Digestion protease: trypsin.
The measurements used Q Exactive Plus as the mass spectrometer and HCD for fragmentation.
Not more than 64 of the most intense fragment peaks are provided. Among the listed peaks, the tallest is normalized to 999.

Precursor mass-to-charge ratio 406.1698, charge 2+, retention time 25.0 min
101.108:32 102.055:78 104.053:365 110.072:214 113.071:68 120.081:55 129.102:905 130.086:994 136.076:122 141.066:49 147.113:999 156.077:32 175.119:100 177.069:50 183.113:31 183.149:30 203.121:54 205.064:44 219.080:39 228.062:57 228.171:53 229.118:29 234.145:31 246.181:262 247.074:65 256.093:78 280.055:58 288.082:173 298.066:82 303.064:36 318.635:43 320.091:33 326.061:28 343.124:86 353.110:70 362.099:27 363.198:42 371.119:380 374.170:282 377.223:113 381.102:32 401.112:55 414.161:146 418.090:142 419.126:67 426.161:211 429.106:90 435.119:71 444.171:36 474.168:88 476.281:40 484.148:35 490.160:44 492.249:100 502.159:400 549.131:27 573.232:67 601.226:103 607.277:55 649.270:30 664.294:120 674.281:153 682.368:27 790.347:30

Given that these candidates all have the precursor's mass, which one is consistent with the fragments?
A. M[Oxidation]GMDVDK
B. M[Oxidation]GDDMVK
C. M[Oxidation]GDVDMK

B

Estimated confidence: 0.99
Fragment assignments: y1 +K (147.11) | y2 +V (246.18) | y3 +M (377.22) | y4 +D (492.25) | y5 +D (607.28) | y6 +G (664.29) | b2 +M[Oxidation]G (205.06) | b3 +D (320.09) | b4 +D (435.12) | y1-18 (129.10) | y1-17 (130.09) | y2-18 (228.17) | b2-64 (141.07) | b3-64 (256.09) | b4-64 (371.12) | b5-64 (502.16) | b6-64 (601.23) | a2 (177.07) | p-64^2+ (374.17) | internal-GDD (288.08) | internal-DDM (362.10) | internal-GDDM (419.13) | K immonium (101.11) | M immonium (104.05)